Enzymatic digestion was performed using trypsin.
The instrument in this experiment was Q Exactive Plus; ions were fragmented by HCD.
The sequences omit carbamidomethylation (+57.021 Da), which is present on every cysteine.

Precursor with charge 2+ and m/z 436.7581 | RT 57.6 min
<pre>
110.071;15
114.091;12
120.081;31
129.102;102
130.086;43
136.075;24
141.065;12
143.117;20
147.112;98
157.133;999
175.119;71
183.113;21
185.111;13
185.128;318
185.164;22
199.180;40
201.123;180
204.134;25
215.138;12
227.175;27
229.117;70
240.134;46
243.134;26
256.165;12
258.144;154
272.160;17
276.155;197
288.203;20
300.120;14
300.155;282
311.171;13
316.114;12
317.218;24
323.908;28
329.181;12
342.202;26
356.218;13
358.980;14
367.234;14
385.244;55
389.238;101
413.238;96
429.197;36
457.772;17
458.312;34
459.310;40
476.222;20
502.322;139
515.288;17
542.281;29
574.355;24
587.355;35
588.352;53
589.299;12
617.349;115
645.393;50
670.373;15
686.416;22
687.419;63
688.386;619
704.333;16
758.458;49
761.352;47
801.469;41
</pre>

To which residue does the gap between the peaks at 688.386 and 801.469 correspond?
Gap of 113.083 observed, consistent with residue mass 113.084 for leucine or isoleucine (L/I).

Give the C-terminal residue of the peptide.
K (lysine).

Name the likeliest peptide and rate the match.
ALADLIEK - 0.99

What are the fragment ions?
129.10 (y1-H2O), 130.09 (y1-NH3), 147.11 (y1), 157.13 (a2), 185.13 (b2), 199.18 (internal LI-CO), 201.12 (internal DL-CO), 215.14 (internal IE-CO), 227.18 (internal LI), 229.12 (internal DL), 243.13 (internal IE), 256.17 (b3), 258.14 (y2-H2O), 276.16 (y2), 300.16 (internal LAD), 342.20 (internal DLI), 356.22 (internal LIE), 389.24 (y3), 413.24 (internal LADL), 502.32 (y4), 617.35 (y5), 670.37 (y6-H2O), 688.39 (y6), 801.47 (y7)

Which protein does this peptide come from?
CCR4-NOT transcription complex subunit 4 (CNOT4, O95628), residues 414 to 421.